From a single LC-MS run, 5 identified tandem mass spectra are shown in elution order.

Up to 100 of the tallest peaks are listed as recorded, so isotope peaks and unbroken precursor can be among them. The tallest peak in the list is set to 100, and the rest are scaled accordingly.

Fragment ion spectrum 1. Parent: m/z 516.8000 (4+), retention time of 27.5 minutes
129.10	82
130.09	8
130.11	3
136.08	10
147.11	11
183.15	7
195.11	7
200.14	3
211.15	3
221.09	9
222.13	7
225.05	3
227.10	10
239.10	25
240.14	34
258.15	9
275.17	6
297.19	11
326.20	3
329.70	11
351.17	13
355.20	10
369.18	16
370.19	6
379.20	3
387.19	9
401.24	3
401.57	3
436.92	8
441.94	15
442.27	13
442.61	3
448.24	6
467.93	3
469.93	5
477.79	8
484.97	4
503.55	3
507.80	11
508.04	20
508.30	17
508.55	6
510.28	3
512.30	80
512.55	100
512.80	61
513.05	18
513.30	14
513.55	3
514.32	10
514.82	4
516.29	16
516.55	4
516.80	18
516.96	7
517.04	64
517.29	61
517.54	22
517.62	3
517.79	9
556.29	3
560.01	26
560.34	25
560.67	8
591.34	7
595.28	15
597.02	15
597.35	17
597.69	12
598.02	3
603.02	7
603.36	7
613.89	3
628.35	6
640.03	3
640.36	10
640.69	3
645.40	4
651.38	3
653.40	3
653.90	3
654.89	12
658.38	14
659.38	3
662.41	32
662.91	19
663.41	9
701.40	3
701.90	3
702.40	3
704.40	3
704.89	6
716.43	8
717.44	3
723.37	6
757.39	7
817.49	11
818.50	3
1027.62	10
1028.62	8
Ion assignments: y1 147.11 | y2 275.17 | y5 645.40 | y6 716.43 | y7 817.49 | y9 1027.62 | y9^2 514.32 | y11^2 613.89 | y12^2 662.41 | y12^3 441.94 | y15^3 560.01 | y16^3 603.02 | b2 258.15 | b3 387.19 | b17^3 640.03 | y1-H2O 129.10 | y1-NH3 130.09 | y12-H2O^2 653.40 | y12-NH3^2 653.90 | b2-H2O 240.14 | b3-H2O 369.18 | b5-H2O 595.28 | b6-H2O 723.37 | b9-H2O^2 510.28 | b13-H2O^2 701.40 | prec-H2O^4 512.30 | prec-NH3^4 512.55 | prec^4 516.80 | int(PL-CO) 183.15 | int(AK) 200.14 | int(PL) 211.15 | int(EP) 227.10 | int(KPA) 297.19 | int(KEP) 355.20 | int(PEKPAK) 651.38 | y1-H2O iso1 130.11 | y12^3 iso1 442.27 | y12^3 iso2 442.61 | prec-NH3^4 iso1 512.80 | prec-NH3^4 iso2 513.05 | prec-NH3^4 iso3 513.30 | y9^2 iso1 514.82 | y15^3 iso1 560.34 | y15^3 iso2 560.67 | y16^3 iso1 603.36 | y12^2 iso1 662.91 | y12^2 iso2 663.41 | b13-H2O^2 iso1 701.90 | b13-H2O^2 iso2 702.40 | y6 iso1 717.44 | y7 iso1 818.50 | y9 iso1 1028.62
Match: EKEPEKPAKPLTAEKLQK [confident, 99%]
Mods: none; Protein: Stromal membrane-associated protein 1 (SMAP1, Q8IYB5); Taxon: Homo sapiens

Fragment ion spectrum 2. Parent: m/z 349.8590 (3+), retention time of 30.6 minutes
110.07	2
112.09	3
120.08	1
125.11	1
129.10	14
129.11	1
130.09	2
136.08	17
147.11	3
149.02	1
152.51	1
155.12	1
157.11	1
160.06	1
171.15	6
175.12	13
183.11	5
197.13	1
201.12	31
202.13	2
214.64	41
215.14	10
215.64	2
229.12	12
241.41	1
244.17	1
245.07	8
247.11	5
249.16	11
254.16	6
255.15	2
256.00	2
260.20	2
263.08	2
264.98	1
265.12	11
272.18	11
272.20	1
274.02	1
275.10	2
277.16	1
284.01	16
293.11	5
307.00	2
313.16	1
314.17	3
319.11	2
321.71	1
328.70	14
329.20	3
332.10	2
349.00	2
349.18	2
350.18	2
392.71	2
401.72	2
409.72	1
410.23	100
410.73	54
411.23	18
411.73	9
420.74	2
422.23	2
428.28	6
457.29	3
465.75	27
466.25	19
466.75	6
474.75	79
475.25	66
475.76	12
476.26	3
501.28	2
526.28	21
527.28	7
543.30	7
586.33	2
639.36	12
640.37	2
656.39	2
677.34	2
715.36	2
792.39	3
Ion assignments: y1 175.12 | y2 272.18 | y3 428.28 | y3^2 214.64 | y4 543.30 | y5 656.39 | y5^2 328.70 | y6^2 410.23 | y7^2 474.75 | b2 229.12 | y1-H2O 157.11 | y2-H2O 254.16 | y2-NH3 255.15 | y4-NH3 526.28 | y5-NH3 639.36 | y6-NH3^2 401.72 | y7-H2O^2 465.75 | a2 201.12 | int(YI-CO) 249.16 | int(EY-CO) 265.12 | int(EY-H2O) 275.10 | int(YI) 277.16 | int(EY) 293.11 | R-NH3 immonium 112.09 | Y immonium 136.08 | a2 iso1 202.13 | y3^2 iso1 215.14 | y3^2 iso2 215.64 | y5^2 iso1 329.20 | y6^2 iso1 410.73 | y6^2 iso2 411.23 | y7-H2O^2 iso1 466.25 | y7-H2O^2 iso2 466.75 | y7^2 iso1 475.25 | y7^2 iso2 475.76 | y7^2 iso3 476.26 | y4-NH3 iso1 527.28
Match: VEYIDRPR [confident, 99%]
Mods: none; Protein: BTB/POZ domain-containing protein 1 (BTBD1, Q9H0C5); Taxon: Homo sapiens

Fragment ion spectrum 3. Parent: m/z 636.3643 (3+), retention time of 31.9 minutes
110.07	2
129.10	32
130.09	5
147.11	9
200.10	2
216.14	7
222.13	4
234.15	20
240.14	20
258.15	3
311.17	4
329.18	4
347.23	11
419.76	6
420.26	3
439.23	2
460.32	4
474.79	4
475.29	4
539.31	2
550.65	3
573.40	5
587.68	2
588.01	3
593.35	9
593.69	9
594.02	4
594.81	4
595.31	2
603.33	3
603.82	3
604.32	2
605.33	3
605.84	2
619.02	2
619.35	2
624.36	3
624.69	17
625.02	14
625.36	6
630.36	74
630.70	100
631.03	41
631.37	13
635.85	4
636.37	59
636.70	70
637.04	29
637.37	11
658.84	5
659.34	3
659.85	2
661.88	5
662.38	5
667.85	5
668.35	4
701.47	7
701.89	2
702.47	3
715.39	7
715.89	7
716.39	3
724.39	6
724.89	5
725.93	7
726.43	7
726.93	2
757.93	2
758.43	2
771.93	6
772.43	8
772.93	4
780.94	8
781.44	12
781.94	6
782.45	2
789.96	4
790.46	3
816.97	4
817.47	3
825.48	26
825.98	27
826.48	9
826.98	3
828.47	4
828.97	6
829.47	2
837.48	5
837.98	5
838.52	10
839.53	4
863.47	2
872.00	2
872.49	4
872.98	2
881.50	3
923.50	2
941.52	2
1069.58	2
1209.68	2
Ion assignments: y1 147.11 | y2 234.15 | y3 347.23 | y4 460.32 | y5 573.40 | y6 701.47 | y7 838.52 | y7^2 419.76 | y10 1209.68 | y10^2 605.33 | y11^2 661.88 | y12^2 725.93 | y13^2 789.96 | y14^2 825.48 | y14^3 550.65 | y15^3 593.35 | b2 258.15 | b3 329.18 | b8 941.52 | b9 1069.58 | b10^2 603.82 | b11^2 667.85 | b12^2 724.39 | b13^2 780.94 | b14^2 837.48 | y1-H2O 129.10 | y1-NH3 130.09 | y2-H2O 216.14 | y8-H2O^2 474.79 | y8-NH3^2 475.29 | y9-H2O^2 539.31 | y13-NH3^2 781.44 | y14-NH3^2 816.97 | b2-H2O 240.14 | b3-H2O 311.17 | b4-H2O 439.23 | b8-H2O 923.50 | b10-H2O^2 594.81 | b11-H2O^2 658.84 | b12-H2O^2 715.39 | b13-H2O^2 771.93 | b13-NH3^2 772.43 | b14-H2O^2 828.47 | b14-NH3^2 828.97 | b15-H2O^2 872.00 | b15-NH3^2 872.49 | prec-H2O^3 630.36 | prec-NH3^3 630.70 | prec^3 636.37 | int(AQ) 200.10 | H immonium 110.07 | y7^2 iso1 420.26 | y15^3 iso1 593.69 | y15^3 iso2 594.02 | b10-H2O^2 iso1 595.31 | b10^2 iso1 604.32 | prec-NH3^3 iso1 631.03 | prec-NH3^3 iso2 631.37 | prec^3 iso1 636.70 | prec^3 iso2 637.04 | prec^3 iso3 637.37 | b11-H2O^2 iso1 659.34 | y11^2 iso1 662.38 | b11^2 iso1 668.35 | y6 iso1 702.47 | b12-H2O^2 iso1 715.89 | b12-H2O^2 iso2 716.39 | b12^2 iso1 724.89 | y12^2 iso1 726.43 | y12^2 iso2 726.93 | b13-NH3^2 iso1 772.93 | y13-NH3^2 iso1 781.94 | y13-NH3^2 iso2 782.45 | y13^2 iso1 790.46 | y14-NH3^2 iso1 817.47 | y14^2 iso1 825.98 | y14^2 iso2 826.48 | y14^2 iso3 826.98 | b14-NH3^2 iso1 829.47 | b14^2 iso1 837.98 | y7 iso1 839.53
Match: EKAQKLNEQHQLILSK [confident, 99%]
Mods: none; Protein: Stromal membrane-associated protein 1 (SMAP1, Q8IYB5); Taxon: Homo sapiens

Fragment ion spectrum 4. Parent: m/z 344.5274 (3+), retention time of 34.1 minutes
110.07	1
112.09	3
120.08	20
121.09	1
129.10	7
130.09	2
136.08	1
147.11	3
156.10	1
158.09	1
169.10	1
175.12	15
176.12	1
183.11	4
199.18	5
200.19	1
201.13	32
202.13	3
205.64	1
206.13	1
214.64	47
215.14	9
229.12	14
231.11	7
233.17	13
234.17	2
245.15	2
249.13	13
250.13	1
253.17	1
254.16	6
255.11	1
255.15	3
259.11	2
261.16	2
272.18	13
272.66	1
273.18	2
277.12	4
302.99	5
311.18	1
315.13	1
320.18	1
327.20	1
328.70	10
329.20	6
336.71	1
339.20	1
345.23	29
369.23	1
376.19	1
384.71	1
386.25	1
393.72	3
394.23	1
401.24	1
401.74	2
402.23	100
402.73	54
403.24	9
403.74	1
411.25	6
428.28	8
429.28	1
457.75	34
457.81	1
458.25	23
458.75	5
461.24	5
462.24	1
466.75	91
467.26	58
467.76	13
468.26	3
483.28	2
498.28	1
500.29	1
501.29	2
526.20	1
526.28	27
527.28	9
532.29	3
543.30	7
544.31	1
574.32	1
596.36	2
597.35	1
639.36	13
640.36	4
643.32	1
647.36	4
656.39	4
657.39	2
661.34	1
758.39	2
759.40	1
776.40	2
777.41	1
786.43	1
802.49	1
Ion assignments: y1 175.12 | y2 272.18 | y3 428.28 | y3^2 214.64 | y4 543.30 | y5 656.39 | y5^2 328.70 | y6^2 402.23 | y7^2 466.75 | b2 229.12 | b3 376.19 | y1-NH3 158.09 | y2-H2O 254.16 | y2-NH3 255.15 | y3-NH3 411.25 | y3-NH3^2 206.13 | y4-NH3 526.28 | y5-NH3 639.36 | y5-NH3^2 320.18 | y6-NH3 786.43 | y6-NH3^2 393.72 | y7-H2O^2 457.75 | a2 201.13 | int(FI-CO) 233.17 | int(EF-CO) 249.13 | int(EF-H2O) 259.11 | int(FI) 261.16 | int(EF) 277.12 | int(FIDR) 532.29 | R-NH3 immonium 112.09 | F immonium 120.08 | F immonium iso1 121.09 | y1 iso1 176.12 | a2 iso1 202.13 | y3^2 iso1 215.14 | int(FI-CO) iso1 234.17 | int(EF-CO) iso1 250.13 | y5^2 iso1 329.20 | y6-NH3^2 iso1 394.23 | y6^2 iso1 402.73 | y6^2 iso2 403.24 | y6^2 iso3 403.74 | y3 iso1 429.28 | y7-H2O^2 iso1 458.25 | y7-H2O^2 iso2 458.75 | y7^2 iso1 467.26 | y7^2 iso2 467.76 | y7^2 iso3 468.26 | y4-NH3 iso1 527.28 | y4 iso1 544.31 | y5-NH3 iso1 640.36 | y5 iso1 657.39
Match: VEFIDRPR [confident, 99%]
Mods: none; Protein: BTB/POZ domain-containing protein 2 (BTBD2, Q9BX70); Taxon: Homo sapiens

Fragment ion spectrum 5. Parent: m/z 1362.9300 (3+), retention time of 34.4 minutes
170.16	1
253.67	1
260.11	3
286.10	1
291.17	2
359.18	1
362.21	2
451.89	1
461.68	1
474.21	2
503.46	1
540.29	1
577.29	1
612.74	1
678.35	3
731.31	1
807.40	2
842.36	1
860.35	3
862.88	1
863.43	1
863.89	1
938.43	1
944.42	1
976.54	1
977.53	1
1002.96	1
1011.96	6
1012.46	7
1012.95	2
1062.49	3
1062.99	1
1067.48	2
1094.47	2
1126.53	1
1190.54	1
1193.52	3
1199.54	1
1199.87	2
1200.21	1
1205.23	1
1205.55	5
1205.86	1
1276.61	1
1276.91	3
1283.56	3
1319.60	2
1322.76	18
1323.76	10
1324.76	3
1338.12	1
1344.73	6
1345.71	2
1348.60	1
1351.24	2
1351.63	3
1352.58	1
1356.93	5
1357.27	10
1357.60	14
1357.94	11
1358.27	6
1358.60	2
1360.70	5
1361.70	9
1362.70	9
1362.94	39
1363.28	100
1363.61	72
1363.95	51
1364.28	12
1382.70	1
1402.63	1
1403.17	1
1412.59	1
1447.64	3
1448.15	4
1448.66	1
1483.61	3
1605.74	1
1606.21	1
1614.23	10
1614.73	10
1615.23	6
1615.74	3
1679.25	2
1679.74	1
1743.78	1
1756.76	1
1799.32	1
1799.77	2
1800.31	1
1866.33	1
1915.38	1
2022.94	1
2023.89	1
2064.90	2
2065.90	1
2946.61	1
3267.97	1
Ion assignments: y3 291.17 | y4 362.21 | y6 577.29 | y7 678.35 | y8 807.40 | y9 938.43 | y10 1067.48 | y12 1283.56 | y13 1412.59 | y14 1483.61 | y19 2022.94 | y19^2 1011.96 | y20^2 1062.49 | y21^2 1126.53 | y22^2 1190.54 | y26^2 1447.64 | y29^2 1614.23 | b2 260.11 | b3 359.18 | b4 474.21 | b6 731.31 | b7 860.35 | b9 1094.47 | b10 1193.52 | b17 2064.90 | b23^2 1338.12 | b24^2 1402.63 | y19-H2O^2 1002.96 | y29-NH3^2 1605.74 | b7-H2O 842.36 | prec-H2O^3 1356.93 | prec^3 1362.94 | y19^2 iso1 1012.46 | y20^2 iso1 1062.99 | prec-H2O^3 iso1 1357.27 | prec-H2O^3 iso2 1357.60 | prec-H2O^3 iso3 1357.94 | prec^3 iso1 1363.28 | prec^3 iso2 1363.61 | prec^3 iso3 1363.95 | y26^2 iso1 1448.15 | y26^2 iso2 1448.66 | y29^2 iso1 1614.73 | y29^2 iso2 1615.23 | y29^2 iso3 1615.74 | b17 iso1 2065.90
Match: MQVDQEEPHVEEQQQQTPAENKAESEEMETSQAGSK [confident, 99%]
Mods: none; Protein: Heat shock 70 kDa protein 4 (HSPA4, P34932); Taxon: Homo sapiens

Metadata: Sample: Homo sapiens. Enzyme: trypsin. Ion dissociation was performed by HCD.